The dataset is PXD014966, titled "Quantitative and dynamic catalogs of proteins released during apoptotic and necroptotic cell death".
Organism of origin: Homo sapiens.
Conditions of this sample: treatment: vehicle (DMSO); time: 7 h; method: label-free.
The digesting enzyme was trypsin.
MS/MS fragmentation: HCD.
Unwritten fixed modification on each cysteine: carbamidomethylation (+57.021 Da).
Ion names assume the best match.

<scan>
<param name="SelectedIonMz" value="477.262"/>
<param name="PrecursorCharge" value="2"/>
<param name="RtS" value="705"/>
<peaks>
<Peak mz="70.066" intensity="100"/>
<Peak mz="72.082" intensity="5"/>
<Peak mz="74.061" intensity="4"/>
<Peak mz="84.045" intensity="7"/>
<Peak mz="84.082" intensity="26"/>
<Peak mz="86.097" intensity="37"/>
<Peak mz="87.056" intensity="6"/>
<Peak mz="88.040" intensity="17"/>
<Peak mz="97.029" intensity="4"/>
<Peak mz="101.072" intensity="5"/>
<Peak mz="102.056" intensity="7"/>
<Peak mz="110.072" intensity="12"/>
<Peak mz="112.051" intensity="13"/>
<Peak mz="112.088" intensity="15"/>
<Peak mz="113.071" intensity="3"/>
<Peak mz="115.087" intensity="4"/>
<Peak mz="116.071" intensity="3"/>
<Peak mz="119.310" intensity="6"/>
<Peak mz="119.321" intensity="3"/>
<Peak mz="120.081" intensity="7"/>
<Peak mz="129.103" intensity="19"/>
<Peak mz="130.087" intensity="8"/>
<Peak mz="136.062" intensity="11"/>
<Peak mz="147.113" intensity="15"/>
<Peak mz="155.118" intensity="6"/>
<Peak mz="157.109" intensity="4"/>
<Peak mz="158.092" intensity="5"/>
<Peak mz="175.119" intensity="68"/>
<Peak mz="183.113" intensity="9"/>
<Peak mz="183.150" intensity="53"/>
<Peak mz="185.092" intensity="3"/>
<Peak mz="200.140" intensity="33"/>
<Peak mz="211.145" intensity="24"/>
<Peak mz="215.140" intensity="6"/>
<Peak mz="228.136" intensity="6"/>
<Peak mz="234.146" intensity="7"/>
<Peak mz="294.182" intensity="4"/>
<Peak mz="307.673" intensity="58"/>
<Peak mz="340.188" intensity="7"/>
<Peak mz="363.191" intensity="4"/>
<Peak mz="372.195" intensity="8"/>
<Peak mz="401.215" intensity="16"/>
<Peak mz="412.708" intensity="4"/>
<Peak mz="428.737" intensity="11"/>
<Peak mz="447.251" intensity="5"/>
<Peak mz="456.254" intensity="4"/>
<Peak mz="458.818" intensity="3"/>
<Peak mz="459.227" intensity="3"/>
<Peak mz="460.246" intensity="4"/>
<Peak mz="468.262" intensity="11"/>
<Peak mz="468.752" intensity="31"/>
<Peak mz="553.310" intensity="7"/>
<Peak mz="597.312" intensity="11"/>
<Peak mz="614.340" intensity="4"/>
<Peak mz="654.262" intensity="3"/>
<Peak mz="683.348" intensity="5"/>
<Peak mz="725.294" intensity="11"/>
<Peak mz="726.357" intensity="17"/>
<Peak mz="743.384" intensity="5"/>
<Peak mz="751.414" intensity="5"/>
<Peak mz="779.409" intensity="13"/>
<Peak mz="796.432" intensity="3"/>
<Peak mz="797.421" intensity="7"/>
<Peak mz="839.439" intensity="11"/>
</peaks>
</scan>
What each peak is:
70.066: imm(P)
84.045: imm(E-H2O)
86.097: imm(L/I)
102.056: imm(E)
112.088: imm(R-NH3)
157.109: y1-H2O+
158.092: y1-NH3+
175.119: y1+
183.150: a2+
211.145: b2+
307.673: y5++
340.188: b3+
363.191: y6-H2O++
372.195: y6++
401.215: y3+
428.737: y7++
468.262: prec-H2O++
468.752: prec-NH3++
553.310: b5+
597.312: y5-NH3+
614.340: y5+
726.357: y6-NH3+
743.384: y6+
751.414: a7+
779.409: b7+
839.439: y7-NH3+
Rank 1: PLEGRPER
Est. probability: 95%
Modified residues: none
Formula: C40H68N14O13
Monoisotopic mass: 952.5090 Da
Bonds covered: 5 of 7
From protein: Chromodomain-helicase-DNA-binding protein 4 (CHD4, Q14839)
Measured neutral mass: 952.509 Da